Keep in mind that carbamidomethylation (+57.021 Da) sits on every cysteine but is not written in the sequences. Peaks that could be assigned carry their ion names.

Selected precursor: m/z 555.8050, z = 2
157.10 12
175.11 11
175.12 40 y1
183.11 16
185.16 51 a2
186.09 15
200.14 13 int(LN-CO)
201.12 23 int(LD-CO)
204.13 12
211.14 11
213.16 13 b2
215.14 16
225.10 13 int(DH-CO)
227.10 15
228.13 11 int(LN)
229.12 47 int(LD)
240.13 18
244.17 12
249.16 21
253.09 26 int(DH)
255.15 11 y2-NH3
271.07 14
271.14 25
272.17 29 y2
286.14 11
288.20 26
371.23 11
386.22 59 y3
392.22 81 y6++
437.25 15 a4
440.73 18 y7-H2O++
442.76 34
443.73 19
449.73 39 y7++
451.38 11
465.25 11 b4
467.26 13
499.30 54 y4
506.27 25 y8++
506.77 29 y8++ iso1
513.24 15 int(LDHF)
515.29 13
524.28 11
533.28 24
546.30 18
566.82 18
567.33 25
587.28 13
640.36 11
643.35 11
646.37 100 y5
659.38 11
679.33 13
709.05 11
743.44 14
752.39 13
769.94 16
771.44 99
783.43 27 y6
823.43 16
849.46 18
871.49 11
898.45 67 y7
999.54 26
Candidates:
1. VLDHFLNPR (prob. 99%)
Modifications: none | Calculated monoisotopic mass: 1109.5982 Da | Backbone bonds with an ion: 8 of 8 | Observed mass: 1109.595 Da | Residues the ladder does not order: none

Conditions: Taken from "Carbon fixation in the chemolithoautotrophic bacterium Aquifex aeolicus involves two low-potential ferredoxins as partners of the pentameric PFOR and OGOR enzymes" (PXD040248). Organism of origin: Aquifex aeolicus. Protein digestion was performed with trypsin. Mass spectrometer Q Exactive, fragmentation HCD.